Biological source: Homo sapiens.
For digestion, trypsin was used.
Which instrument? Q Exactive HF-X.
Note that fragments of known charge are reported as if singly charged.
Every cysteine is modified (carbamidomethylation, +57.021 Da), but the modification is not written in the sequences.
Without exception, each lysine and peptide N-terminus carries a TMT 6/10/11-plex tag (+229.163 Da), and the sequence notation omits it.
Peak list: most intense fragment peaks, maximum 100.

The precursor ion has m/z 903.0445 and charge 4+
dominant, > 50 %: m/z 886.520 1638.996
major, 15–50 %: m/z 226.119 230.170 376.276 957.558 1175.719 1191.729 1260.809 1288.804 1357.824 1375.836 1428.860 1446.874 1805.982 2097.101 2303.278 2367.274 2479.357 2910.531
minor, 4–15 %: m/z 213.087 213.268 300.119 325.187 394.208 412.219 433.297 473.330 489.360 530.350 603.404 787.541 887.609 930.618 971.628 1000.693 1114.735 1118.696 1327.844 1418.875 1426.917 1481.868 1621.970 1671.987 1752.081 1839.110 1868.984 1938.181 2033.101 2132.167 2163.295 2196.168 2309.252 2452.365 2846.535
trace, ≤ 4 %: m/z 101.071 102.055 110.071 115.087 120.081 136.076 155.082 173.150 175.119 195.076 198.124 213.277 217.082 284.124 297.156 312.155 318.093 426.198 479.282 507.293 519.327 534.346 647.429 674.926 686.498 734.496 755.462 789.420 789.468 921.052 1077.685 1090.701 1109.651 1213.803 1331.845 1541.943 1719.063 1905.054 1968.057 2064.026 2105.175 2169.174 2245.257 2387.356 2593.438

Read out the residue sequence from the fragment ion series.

A precursor at m/z 903.0445 with charge 4+ means a neutral mass of 3608.149 Da.

From the C-terminus, the y series, with water plus one proton (19.018) as its origin:
y1 376.276: +357.258 = K(+229.16)
y2 473.330: +97.054 = P
y3 530.350: +57.020 = G
y4 887.609: +357.259 = K(+229.16)
y5 1000.693: +113.084 = L/I
y6 1114.735: +114.042 = N
y7 1213.803: +99.068 = V
y8 1327.844: +114.041 = N
y9 1426.917: +99.073 = V
y10 1541.943: +115.026 = D
y11 1638.996: +97.053 = P
y12 1752.081: +113.085 = L/I
y13 1839.110: +87.029 = S
y14 1938.181: +99.071 = V
y16 2163.295: +225.114 = a gap, perhaps P + Q
Spacing between the final y ion and MH+: 1445.86 = an unread stretch

b series, reading in from the N-terminus, initial value a proton (1.007):
b2 686.498: +685.491 = a gap, perhaps K(+229.16) + V, after taking off the terminal +229.16
b3 787.541: +101.043 = T
b5 971.628: +184.087 = a gap, perhaps P + S
b6 1118.696: +147.068 = F
b7 1175.719: +57.023 = G
b8 1288.804: +113.085 = L/I
b9 1375.836: +87.032 = S
b10 1446.874: +71.038 = A
b12 1671.987: +225.113 = a gap, perhaps P + Q

Reading, N- to C-terminus: [685.491]T[184.087]FGLSA[225.113]VSLPDVNVNLKGPK (unresolved stretches are given as masses). Each L may be isoleucine.

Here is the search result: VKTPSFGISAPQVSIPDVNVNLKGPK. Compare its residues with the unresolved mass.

685.491: (tmt)-VK(tmt), 685.489 by calculation
184.087: PS, 184.085 by calculation
225.113: PQ, 225.111 by calculation
Peptide mass: 3608.148 Da (calculated).

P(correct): 0.99
Explained peaks: 101.071 immonium Q; 120.081 immonium F; 155.082 internal GP; 198.124 internal PQ-CO; 213.087 internal PD; 226.119 internal PQ; 230.170 tag ion; 297.156 internal APQ; 312.155 internal PDV; 325.187 internal PQV; 376.276 y1; 412.219 internal PQVS; 426.198 internal PDVN; 473.330 y2; 530.350 y3; 686.498 b2; 787.541 b3; 887.609 y4; 971.628 b5; 1000.693 y5; 1090.701 a6; 1114.735 y6; 1118.696 b6; 1175.719 b7; 1213.803 y7; 1260.809 a8; 1288.804 b8; 1327.844 y8; 1357.824 b9-H2O; 1375.836 b9; 1418.875 a10; 1426.917 y9; 1428.860 b10-H2O; 1446.874 b10; 1541.943 y10; 1621.970 y11-NH3; 1638.996 y11; 1671.987 b12; 1752.081 y12; 1839.110 y13; 1938.181 y14; 2163.295 y16